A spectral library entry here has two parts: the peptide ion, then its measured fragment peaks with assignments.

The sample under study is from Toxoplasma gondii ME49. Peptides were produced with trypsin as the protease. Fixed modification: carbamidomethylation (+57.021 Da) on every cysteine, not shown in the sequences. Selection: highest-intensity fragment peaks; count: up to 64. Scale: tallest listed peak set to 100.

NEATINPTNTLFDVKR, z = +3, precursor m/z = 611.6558
<p m="157.077" h="13"/>
<p m="171.105" h="13"/>
<p m="175.118" h="15"/> = y1
<p m="181.071" h="11"/>
<p m="185.069" h="14"/>
<p m="187.144" h="18"/> = internal TI-CO
<p m="199.077" h="26"/>
<p m="215.137" h="11"/> = internal TI
<p m="216.100" h="60"/> = a2
<p m="226.082" h="31"/> = b2-H2O
<p m="227.071" h="11"/>
<p m="228.134" h="13"/> = internal IN
<p m="244.094" h="85"/> = b2
<p m="256.108" h="9"/>
<p m="268.161" h="19"/>
<p m="298.104" h="10"/> = b3-NH3
<p m="312.126" h="7"/>
<p m="315.130" h="36"/> = b3
<p m="329.175" h="9"/>
<p m="382.176" h="14"/>
<p m="398.175" h="13"/>
<p m="399.154" h="13"/> = b4-NH3
<p m="400.203" h="11"/>
<p m="402.283" h="10"/> = y3
<p m="416.179" h="11"/> = b4
<p m="511.251" h="12"/> = b5-H2O
<p m="512.249" h="12"/>
<p m="517.300" h="11"/>
<p m="538.789" h="8"/> = y9-NH3(2+)
<p m="547.810" h="11"/>
<p m="577.716" h="8"/>
<p m="579.306" h="10"/>
<p m="586.856" h="10"/>
<p m="587.352" h="11"/>
<p m="587.839" h="11"/>
<p m="595.831" h="56"/> = y10(2+)
<p m="596.332" h="89"/>
<p m="606.388" h="9"/>
<p m="626.302" h="8"/>
<p m="644.344" h="25"/> = y11-NH3(2+)
<p m="652.852" h="32"/> = y11(2+)
<p m="653.353" h="100"/>
<p m="664.379" h="35"/> = y5
<p m="709.388" h="8"/> = y12(2+)
<p m="709.896" h="17"/>
<p m="759.911" h="12"/> = y13(2+)
<p m="760.419" h="30"/>
<p m="777.462" h="12"/> = y6
<p m="778.455" h="17"/>
<p m="786.929" h="15"/> = y14-NH3(2+)
<p m="787.413" h="11"/>
<p m="795.436" h="18"/> = y14(2+)
<p m="795.938" h="45"/>
<p m="802.466" h="7"/>
<p m="865.452" h="11"/>
<p m="878.511" h="11"/> = y7
<p m="879.512" h="15"/>
<p m="992.553" h="16"/> = y8
<p m="993.553" h="30"/>
<p m="1093.604" h="11"/> = y9
<p m="1190.655" h="37"/> = y10
<p m="1191.657" h="53"/> = y10 13C
<p m="1304.709" h="13"/> = y11
<p m="1305.700" h="15"/>
How sure: secure